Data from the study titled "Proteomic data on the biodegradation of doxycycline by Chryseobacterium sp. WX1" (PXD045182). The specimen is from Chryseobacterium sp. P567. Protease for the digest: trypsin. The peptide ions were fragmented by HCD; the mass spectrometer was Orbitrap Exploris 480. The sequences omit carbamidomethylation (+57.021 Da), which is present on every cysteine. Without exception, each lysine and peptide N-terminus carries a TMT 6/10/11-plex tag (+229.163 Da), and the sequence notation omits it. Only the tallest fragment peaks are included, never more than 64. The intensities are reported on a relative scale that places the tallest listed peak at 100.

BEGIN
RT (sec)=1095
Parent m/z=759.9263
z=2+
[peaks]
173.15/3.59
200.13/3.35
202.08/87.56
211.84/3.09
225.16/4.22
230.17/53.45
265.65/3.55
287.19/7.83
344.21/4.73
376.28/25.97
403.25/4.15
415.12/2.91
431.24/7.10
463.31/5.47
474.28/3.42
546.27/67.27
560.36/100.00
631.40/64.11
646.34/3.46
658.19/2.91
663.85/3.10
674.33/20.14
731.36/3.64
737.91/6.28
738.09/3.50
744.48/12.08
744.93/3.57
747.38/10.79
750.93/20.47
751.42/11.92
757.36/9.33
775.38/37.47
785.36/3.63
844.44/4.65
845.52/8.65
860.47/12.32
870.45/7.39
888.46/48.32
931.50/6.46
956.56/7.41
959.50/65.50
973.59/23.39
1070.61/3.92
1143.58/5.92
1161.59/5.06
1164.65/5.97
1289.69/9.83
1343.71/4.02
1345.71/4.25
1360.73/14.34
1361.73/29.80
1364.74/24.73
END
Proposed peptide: GGSDQTIAPSK
Posterior probability: 0.99
Lower-ranked matches: none
PTMs: only the fixed ones | Elemental formula: C59[13C]8H113N15[15N]2O22 | Monoisotopic mass: 1517.8455 Da | Termini: one end was not made by the enzyme
Annotation:
- tag ion, 230.17
- b1, 287.19
- b2, 344.21
- y1, 376.28
- a3, 403.25
- b3, 431.24
- y2, 463.31
- b4, 546.27
- y3, 560.36
- y4, 631.40
- a5, 646.34
- b5, 674.33
- y5, 744.48
- a6, 747.38
- precursor-H2O^2+, 750.93
- precursor-NH3^2+, 751.42
- b6-H2O, 757.36
- b6, 775.38
- y6, 845.52
- a7, 860.47
- b7-H2O, 870.45
- b7, 888.46
- a8, 931.50
- y7-NH3, 956.56
- b8, 959.50
- y7, 973.59
- y8-H2O, 1070.61
- b10, 1143.58